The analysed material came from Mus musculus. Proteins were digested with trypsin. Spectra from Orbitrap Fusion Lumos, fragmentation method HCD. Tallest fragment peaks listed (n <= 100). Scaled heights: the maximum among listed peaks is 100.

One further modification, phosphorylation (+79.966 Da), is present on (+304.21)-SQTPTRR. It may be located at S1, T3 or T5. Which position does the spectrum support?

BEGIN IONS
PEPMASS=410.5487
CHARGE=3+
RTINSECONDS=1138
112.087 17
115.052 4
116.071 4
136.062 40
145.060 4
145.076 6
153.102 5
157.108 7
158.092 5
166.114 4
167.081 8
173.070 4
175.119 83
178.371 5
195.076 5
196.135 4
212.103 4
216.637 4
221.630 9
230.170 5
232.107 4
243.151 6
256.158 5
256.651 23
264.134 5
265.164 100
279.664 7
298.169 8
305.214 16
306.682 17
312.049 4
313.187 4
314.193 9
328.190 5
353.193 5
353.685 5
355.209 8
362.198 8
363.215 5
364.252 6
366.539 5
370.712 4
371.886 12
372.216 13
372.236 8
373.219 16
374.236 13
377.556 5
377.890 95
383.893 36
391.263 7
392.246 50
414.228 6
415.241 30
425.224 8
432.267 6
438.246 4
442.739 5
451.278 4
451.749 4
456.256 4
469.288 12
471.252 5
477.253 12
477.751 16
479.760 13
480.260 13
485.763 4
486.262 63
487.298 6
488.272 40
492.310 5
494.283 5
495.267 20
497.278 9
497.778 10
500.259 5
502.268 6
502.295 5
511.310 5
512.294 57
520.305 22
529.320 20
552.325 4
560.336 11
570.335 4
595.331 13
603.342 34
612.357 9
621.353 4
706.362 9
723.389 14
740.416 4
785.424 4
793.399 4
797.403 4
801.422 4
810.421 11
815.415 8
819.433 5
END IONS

site: T3 | peptide: (+304.21)-SQT(+79.97)PTRR. Placement on T3 fits b1 at 392.246 and b2 at 520.305; placement on S1 does not. Supporting ion data: y4²⁺ at 265.164, y3 at 432.267 and y4 at 529.320. Fit: T3, not T5.

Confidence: 0.99
Ions assigned:
ion	m/z
imm(R-NH3)	112.087
y1-H2O	157.108
y1-NH3	158.092
y2²⁺	166.114
y1	175.119
y3²⁺	216.637
y4-H2O²⁺	256.158
y4-NH3²⁺	256.651
y4²⁺	265.164
tag ion	305.214
y5-H3PO4²⁺	306.682
y2-NH3	314.193
PTR internal	355.209
a1	364.252
y6-H3PO4²⁺	370.712
precursor-H3PO4³⁺	377.890
b1	392.246
y3-NH3	415.241
y3	432.267
a2	492.310
b2-H2O	502.295
y4-H2O	511.310
y4-NH3	512.294
b2	520.305
y4	529.320
b3-H3PO4	603.342
y5-H3PO4	612.357
y6-H3PO4	740.416